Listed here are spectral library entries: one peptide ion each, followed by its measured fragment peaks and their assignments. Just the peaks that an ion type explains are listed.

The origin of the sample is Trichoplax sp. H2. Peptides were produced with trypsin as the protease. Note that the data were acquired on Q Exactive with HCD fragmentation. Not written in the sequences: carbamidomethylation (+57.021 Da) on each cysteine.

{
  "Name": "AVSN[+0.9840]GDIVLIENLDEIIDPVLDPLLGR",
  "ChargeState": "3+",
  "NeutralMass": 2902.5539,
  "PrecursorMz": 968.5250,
  "mz_array": [1583.782, 1207.709, 1094.616, 983.539, 979.593, 882.544, 870.458, 783.478, 757.374, 739.362, 670.386, 658.306, 640.290, 630.312, 555.361, 490.299, 472.204, 471.249, 425.237, 375.112, 358.162, 357.178, 312.155, 310.214, 245.077, 232.141, 229.119, 228.135],
  "intensity_array": [31, 218, 394, 69, 744, 67, 94, 167, 119, 26, 177, 111, 29, 56, 999, 209, 70, 31, 114, 25, 33, 30, 86, 30, 72, 101, 26, 57],
  "assignment": ["b15", "y11", "y10", "b10", "y9", "y8", "b9", "y7", "b8", "b8-H2O", "y6", "b7", "b7-H2O", "a7", "y5", "y9++", "int(ENLD)", "int(LDEI)", "int(IDPV)", "int(SN[+0.9840]GD)", "int(LDE)", "int(IEN)", "int(DPV)", "int(PVL)", "int(DE)", "y2", "int(DI)", "int(NL)"]
}
P(correct): 85%